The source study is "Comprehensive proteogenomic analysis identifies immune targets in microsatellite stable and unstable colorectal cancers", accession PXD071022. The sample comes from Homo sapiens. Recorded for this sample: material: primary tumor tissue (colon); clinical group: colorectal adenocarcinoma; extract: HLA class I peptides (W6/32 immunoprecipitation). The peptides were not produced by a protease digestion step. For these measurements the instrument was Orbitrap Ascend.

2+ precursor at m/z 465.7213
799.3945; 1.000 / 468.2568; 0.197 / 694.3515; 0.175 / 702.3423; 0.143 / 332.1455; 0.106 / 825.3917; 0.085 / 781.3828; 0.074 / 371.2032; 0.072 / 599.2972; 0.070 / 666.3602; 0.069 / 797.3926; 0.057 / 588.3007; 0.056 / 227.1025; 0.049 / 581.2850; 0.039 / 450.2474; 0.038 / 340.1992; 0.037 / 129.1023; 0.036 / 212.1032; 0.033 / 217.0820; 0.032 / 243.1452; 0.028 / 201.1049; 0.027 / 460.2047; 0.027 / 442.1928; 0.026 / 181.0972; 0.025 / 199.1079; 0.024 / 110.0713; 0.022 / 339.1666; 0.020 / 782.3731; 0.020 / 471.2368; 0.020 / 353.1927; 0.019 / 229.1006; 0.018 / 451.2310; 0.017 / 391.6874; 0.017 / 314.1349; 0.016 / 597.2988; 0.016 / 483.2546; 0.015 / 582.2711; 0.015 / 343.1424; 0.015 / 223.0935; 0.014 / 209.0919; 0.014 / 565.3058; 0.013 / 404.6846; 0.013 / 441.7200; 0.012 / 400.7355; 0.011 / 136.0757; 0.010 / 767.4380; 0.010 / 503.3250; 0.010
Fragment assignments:
- 332.1455: y3+ +PES
- 460.2047: y4+ +Q
- 588.3007: y5+ +K
- 702.3423: y6+ +N
- 799.3945: y7+ +P
- 229.1006: b2+ +MP
- 343.1424: b3+ +N
- 471.2368: b4+ +K
- 599.2972: b5+ +Q
- 825.3917: b7+ +PE
- 217.0820: y2-H2O+
- 314.1349: y3-H2O+
- 442.1928: y4-H2O+
- 781.3828: y7-H2O+
- 782.3731: y7-NH3+
- 391.6874: y7-NH3++
- 581.2850: b5-H2O+
- 582.2711: b5-NH3+
- 404.6846: b7-NH3++
- 201.1049: a2+
- 797.3926: a7+
- 199.1079: internal PE-CO
- 209.0919: internal PE-H2O
- 212.1032: internal PN
- 227.1025: internal PE
- 243.1452: internal NK
- 340.1992: internal PNK
- 371.2032: internal NKQ
- 468.2568: internal PNKQ
- 483.2546: internal KQPE
- 565.3058: internal PNKQP
- 694.3515: internal PNKQPE
Best hit: MPNKQPES
Chance of being right: 99%
Mods: none; Theoretical neutral mass: 929.4277 Da; Error: +0.4 ppm; Matched intensity: 88%; Cleavages seen: 6 of 7; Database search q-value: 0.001; From protein: Proton-coupled zinc antiporter SLC30A1 (SLC30A1, Q9Y6M5); Residues: 498-505; Species: Homo sapiens; Neutral mass: 929.428 Da; Order not fixed by the main ion series: P6-E7